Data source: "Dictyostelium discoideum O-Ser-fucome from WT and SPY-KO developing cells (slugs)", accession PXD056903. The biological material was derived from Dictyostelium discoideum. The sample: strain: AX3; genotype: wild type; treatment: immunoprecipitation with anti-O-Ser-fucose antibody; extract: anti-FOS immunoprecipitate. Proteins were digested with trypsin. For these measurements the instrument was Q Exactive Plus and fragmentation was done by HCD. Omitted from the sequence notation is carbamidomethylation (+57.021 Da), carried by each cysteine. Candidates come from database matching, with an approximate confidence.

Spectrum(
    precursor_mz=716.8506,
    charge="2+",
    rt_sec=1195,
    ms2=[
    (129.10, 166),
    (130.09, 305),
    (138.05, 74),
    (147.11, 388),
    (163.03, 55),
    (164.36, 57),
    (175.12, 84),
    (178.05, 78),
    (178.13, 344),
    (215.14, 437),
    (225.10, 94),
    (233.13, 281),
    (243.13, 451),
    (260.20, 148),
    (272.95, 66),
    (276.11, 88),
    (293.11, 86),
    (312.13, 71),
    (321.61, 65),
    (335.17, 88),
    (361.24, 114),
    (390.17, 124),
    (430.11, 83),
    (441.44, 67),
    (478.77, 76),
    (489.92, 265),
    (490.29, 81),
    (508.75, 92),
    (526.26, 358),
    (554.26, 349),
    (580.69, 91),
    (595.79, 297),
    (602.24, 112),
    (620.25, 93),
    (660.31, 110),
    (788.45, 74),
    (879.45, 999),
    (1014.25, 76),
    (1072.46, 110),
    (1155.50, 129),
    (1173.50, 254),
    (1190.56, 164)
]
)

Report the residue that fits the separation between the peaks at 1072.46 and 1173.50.
Gap 101.04: threonine (T), residue mass 101.05.

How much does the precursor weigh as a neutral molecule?
Take the m/z, subtract 1.00728, multiply what remains by 2, and you get 1431.687 Da.

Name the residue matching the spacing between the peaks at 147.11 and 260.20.
The gap comes to 113.09. The residue that fits is leucine or isoleucine (L/I), residue mass 113.08.

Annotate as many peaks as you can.
y1 = 147.11, y2 = 260.20, y3 = 361.24, y4 = 490.29, y7 = 879.45, y8²⁺ = 508.75, y10 = 1190.56, y10²⁺ = 595.79, y11²⁺ = 660.31, b2 = 243.13, b5 = 554.26, b9 = 1072.46, b10 = 1173.50, y1-H2O = 129.10, y1-NH3 = 130.09, b10-H2O = 1155.50, a2 = 215.14, a5 = 526.26, int. SH = 225.10, int. YE = 293.11, int. SSH = 312.13, int. PYE = 390.17

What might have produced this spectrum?
IESSHPYEETIK
Confidence in the match: 0.99

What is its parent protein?
RCR-type E3 ubiquitin transferase (DDB_G0284853, Q54P29), residues 1892 to 1903.

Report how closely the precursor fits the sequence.
Computed m/z 716.8514, giving -1.1 ppm error.